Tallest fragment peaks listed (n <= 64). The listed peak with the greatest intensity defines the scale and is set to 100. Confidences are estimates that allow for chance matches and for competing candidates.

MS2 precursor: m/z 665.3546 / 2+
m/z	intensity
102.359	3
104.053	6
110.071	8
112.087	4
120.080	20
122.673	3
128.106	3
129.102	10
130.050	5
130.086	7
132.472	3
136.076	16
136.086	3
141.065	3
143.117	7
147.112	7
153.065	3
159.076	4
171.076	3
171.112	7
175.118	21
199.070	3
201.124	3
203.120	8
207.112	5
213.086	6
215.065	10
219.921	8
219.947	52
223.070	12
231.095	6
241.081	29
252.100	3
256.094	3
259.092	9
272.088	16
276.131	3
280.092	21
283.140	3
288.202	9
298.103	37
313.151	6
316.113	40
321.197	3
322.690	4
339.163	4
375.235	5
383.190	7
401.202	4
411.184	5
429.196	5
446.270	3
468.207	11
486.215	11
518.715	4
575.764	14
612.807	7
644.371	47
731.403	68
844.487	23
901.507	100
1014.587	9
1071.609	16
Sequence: [+42.0106]-DTGLGLSPTASLR
Confidence in the match: moderate
Precursor neutral mass: 1328.695 Da
Peak identities:
m/z 112.09: Imm-R-NH3
m/z 130.05: a1
m/z 141.07: internal TG-H2O
m/z 143.12: internal GL-CO
m/z 159.08: internal TG
m/z 171.11: internal GL
m/z 175.12: y1
m/z 201.12: internal LS
m/z 231.10: a2
m/z 241.08: b2-H2O
m/z 259.09: b2
m/z 288.20: y2
m/z 298.10: b3-H2O
m/z 316.11: b3
m/z 322.69: y6^2
m/z 375.24: y3
m/z 401.20: a4
m/z 411.18: b4-H2O
m/z 429.20: b4
m/z 446.27: y4
m/z 468.21: b5-H2O
m/z 486.22: b5
m/z 644.37: y6
m/z 731.40: y7
m/z 844.49: y8
m/z 901.51: y9
m/z 1014.59: y10
m/z 1071.61: y11

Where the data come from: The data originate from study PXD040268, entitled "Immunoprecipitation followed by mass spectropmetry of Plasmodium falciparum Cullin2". The sample comes from Plasmodium falciparum 3D7. Recorded for this sample: material: asexual blood-stage parasites (saponin-isolated); genotype: PfCullin-2-cDDHA knock-in (HA-tagged); treatment: bait PfCullin-2-HA; extract: anti-HA immunoprecipitate. The protease used was trypsin. Acquisition details: instrument Q Exactive HF, fragmentation HCD.